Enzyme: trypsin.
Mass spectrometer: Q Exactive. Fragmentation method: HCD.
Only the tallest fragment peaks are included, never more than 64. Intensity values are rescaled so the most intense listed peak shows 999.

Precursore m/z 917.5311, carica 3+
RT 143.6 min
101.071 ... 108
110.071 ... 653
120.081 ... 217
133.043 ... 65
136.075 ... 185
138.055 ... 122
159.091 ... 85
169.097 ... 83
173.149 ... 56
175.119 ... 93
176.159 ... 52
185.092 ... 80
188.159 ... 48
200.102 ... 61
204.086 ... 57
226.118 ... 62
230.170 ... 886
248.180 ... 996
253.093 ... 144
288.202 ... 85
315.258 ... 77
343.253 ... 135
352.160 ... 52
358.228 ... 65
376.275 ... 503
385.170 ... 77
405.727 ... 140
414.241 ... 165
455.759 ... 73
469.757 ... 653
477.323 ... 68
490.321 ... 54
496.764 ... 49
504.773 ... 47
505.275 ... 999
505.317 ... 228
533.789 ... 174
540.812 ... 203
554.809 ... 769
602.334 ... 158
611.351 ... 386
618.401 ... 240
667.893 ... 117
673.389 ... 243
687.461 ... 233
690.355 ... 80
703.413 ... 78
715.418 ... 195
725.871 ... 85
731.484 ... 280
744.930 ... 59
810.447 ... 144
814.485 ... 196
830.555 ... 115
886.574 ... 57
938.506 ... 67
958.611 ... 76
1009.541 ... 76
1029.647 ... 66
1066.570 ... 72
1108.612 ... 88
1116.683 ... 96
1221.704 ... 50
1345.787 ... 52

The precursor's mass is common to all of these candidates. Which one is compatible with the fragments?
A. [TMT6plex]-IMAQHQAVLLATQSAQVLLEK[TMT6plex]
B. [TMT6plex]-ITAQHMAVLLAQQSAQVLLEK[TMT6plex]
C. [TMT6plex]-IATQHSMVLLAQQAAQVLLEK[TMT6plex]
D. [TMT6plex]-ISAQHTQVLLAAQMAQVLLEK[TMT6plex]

Candidate A.

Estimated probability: 0.90
Marked peaks:
mz,ion
101.071,immonium Q
110.071,immonium H
200.102,AQ internal
230.170,intact tag
315.258,a1
343.253,b1
376.275,y1
405.727,b5^2
469.757,b6^2
496.764,b7-17^2
505.275,b7^2
505.317,y2
554.809,b8^2
611.351,b9^2
618.401,y3
667.893,b10^2
673.389,b4
703.413,b11^2
731.484,y4
744.930,b12-18^2
810.447,b5
830.555,y5
938.506,b6
958.611,y6
1009.541,b7
1029.647,y7
1108.612,b8
1116.683,y8
1221.704,b9
1345.787,y10